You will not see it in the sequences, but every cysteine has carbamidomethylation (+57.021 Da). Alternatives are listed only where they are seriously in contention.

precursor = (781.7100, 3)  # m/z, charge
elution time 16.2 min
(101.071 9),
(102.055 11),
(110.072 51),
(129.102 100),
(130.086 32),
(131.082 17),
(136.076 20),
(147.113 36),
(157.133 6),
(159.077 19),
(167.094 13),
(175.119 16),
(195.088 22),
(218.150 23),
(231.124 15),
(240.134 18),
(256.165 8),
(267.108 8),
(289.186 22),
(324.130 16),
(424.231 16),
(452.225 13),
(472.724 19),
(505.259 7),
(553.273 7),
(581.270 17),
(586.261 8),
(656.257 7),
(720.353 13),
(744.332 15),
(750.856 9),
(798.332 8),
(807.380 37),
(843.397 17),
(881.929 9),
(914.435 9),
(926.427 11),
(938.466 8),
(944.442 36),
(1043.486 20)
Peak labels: 101.071: Q immonium | 102.055: E immonium | 110.072: H immonium | 129.102: y1-H2O | 130.086: y1-NH3 | 131.082: a2 | 136.076: Y immonium | 147.113: y1 | 159.077: b2 | 167.094: GH-CO internal | 195.088: GH internal | 218.150: y2 | 240.134: b3-H2O | 267.108: HE internal | 289.186: y3 | 324.130: GHE internal | 424.231: a5 | 452.225: b5 | 472.724: y9^2 | 505.259: y5 | 553.273: a6 | 581.270: b6 | 720.353: y7 | 744.332: b7 | 807.380: y8 | 843.397: b8 | 881.929: y16^2 | 914.435: b9 | 926.427: y9-H2O | 944.442: y9 | 1043.486: b10
ID: SAVGHEYVAEVEKHSSQTDAAK (confidence 99%)
PTMs: none
Mass error: -2.4 ppm
Intensity explained: 88%
Bonds covered: 14 of 21
Protein's organism: Homo sapiens
Order not fixed by the main ion series: S1-A2, V3-H5, V11-K13, S16-Q17, T18-D19

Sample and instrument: Sample: Homo sapiens. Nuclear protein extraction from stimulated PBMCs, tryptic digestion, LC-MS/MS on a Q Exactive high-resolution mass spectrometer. Experimental condition: material: peripheral blood mononuclear cells; treatment: inflammatory stimulation; extract: nuclear proteins; method: Q Exactive LC-MS/MS. Digested with trypsin. Peptides were fragmented with HCD.